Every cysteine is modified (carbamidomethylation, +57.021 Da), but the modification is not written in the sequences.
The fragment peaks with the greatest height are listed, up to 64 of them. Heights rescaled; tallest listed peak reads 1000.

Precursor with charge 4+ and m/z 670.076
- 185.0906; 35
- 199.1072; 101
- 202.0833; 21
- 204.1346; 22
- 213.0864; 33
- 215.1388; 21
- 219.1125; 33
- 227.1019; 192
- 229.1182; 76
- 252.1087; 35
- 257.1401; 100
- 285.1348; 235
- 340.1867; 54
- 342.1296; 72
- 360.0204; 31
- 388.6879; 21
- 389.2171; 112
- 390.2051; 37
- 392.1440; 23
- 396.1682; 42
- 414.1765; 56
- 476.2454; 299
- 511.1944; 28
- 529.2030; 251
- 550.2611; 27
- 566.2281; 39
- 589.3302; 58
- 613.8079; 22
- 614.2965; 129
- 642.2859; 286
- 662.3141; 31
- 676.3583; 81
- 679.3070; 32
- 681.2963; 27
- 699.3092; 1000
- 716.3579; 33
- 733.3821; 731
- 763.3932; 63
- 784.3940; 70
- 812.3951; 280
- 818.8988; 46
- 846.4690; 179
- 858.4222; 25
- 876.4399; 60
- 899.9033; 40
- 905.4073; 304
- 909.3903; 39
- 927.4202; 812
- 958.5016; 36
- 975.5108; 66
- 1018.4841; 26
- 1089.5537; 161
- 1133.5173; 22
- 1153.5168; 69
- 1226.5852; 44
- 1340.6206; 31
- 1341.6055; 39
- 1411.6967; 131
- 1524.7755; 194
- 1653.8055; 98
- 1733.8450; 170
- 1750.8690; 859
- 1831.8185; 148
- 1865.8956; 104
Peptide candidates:
* HFEDLGLDPEIANHNEIGSLSGGQK: 0.99
Formula: C115H177N33O41
Calculated monoisotopic mass: 2676.2780 Da
Matched intensity: 88%
Cleavages seen: 19 of 24
Taxon: Sordaria macrospora
Residues the ladder does not order: H1-F2, A12-N13, G22-K25
Assigned peaks:
- 185.0906; 35 [int. DP-CO]
- 199.1072; 101 [int. PE-CO]
- 202.0833; 21 [int. SGG]
- 204.1346; 22 [unknown]
- 213.0864; 33 [int. DP]
- 215.1388; 21 [unknown]
- 219.1125; 33 [unknown]
- 227.1019; 192 [int. PE]
- 229.1182; 76 [int. DL]
- 252.1087; 35 [int. NH]
- 257.1401; 100 [a2]
- 285.1348; 235 [b2]
- 340.1867; 54 [int. PEI]
- 342.1296; 72 [int. DPE]
- 360.0204; 31 [unknown]
- 388.6879; 21 [unknown]
- 389.2171; 112 [y4]
- 390.2051; 37 [unknown]
- 392.1440; 23 [int. FED]
- 396.1682; 42 [b3-H2O]
- 414.1765; 56 [b3]
- 476.2454; 299 [y5]
- 511.1944; 28 [b4-H2O]
- 529.2030; 251 [b4]
- 550.2611; 27 [unknown]
- 566.2281; 39 [unknown]
- 589.3302; 58 [y6]
- 613.8079; 22 [y12++]
- 614.2965; 129 [a5]
- 642.2859; 286 [b5]
- 662.3141; 31 [y13-NH3++]
- 676.3583; 81 [y7]
- 679.3070; 32 [unknown]
- 681.2963; 27 [b6-H2O]
- 699.3092; 1000 [b6]
- 716.3579; 33 [y8-NH3]
- 733.3821; 731 [y8]
- 763.3932; 63 [unknown]
- 784.3940; 70 [a7]
- 812.3951; 280 [b7]
- 818.8988; 46 [y16-NH3++]
- 846.4690; 179 [y9]
- 858.4222; 25 [unknown]
- 876.4399; 60 [unknown]
- 899.9033; 40 [unknown]
- 905.4073; 304 [unknown]
- 909.3903; 39 [unknown]
- 927.4202; 812 [b8]
- 958.5016; 36 [unknown]
- 975.5108; 66 [y10]
- 1018.4841; 26 [unknown]
- 1089.5537; 161 [y11]
- 1133.5173; 22 [unknown]
- 1153.5168; 69 [b10]
- 1226.5852; 44 [unknown]
- 1340.6206; 31 [unknown]
- 1341.6055; 39 [unknown]
- 1411.6967; 131 [y14]
- 1524.7755; 194 [y15]
- 1653.8055; 98 [y16]
- 1733.8450; 170 [y17-NH3]
- 1750.8690; 859 [y17]
- 1831.8185; 148 [b16]
- 1865.8956; 104 [y18]

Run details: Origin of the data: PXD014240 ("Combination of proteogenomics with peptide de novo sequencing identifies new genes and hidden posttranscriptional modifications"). The analysed material came from Sordaria macrospora. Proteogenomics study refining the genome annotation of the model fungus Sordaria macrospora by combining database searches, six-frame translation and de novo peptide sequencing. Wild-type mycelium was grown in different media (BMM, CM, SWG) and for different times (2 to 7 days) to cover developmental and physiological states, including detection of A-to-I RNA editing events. Recorded for this sample: strain: R19027 (wild type); genotype: wild type; genome: PRJNA391581; material: mycelium; time: 7 days; medium: BMM liquid medium; method: trypsin digestion, pH 8. Digestion of the proteins employed trypsin.